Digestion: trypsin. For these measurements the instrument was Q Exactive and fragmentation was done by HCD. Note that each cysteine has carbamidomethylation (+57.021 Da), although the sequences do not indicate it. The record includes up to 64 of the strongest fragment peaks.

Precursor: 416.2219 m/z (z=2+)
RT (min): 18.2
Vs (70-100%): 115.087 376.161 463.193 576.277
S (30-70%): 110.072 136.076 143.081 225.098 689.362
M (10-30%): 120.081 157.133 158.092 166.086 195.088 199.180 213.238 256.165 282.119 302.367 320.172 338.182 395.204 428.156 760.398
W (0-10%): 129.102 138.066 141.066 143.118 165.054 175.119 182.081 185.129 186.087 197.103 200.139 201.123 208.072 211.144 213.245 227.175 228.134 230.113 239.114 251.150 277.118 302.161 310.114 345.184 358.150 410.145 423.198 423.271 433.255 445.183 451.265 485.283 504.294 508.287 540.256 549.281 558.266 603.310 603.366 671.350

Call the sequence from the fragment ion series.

Charge 2+ and m/z 416.2219 put the neutral mass of the precursor at 830.429 Da.

From a start of water plus a proton (19.018), the y ions read from the C-terminal end:
y1 182.081: +163.063 = Y
y3 376.161: +194.080 = perhaps G + H (order unknown)
y4 463.193: +87.032 = S
y5 576.277: +113.084 = L/I
y6 689.362: +113.085 = L/I
y7 760.398: +71.036 = A
MH+ exceeds the last y ion by 71.04, corresponding to A

We read the b series from the N-terminus, starting from a proton (1.007):
b2 143.081: +142.074 = a mass that would fit A + A
b3 256.165: +113.084 = L/I

Partial sequence: AALLS{194.080}Y. Each L may be isoleucine.

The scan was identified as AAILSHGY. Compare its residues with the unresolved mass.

HG accounts for the 194.080 gap (calc. 194.080).
Calculated mass 830.429 Da; observed 830.429 Da.

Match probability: 0.99
Annotation:
110.072 immonium H
115.087 a2
136.076 immonium Y
143.081 b2
157.133 int. AI-CO
182.081 y1
185.129 int. AI
195.088 int. HG
197.103 int. SH-CO
199.180 int. IL-CO
201.123 int. LS
225.098 int. SH
227.175 int. IL
256.165 b3
282.119 int. SHG
320.172 int. LSH-H2O
338.182 int. LSH
345.184 y6++
358.150 y3-H2O
376.161 y3
395.204 int. LSHG
445.183 y4-H2O
451.265 int. ILSH
463.193 y4
558.266 y5-H2O
576.277 y5
671.350 y6-H2O
689.362 y6
760.398 y7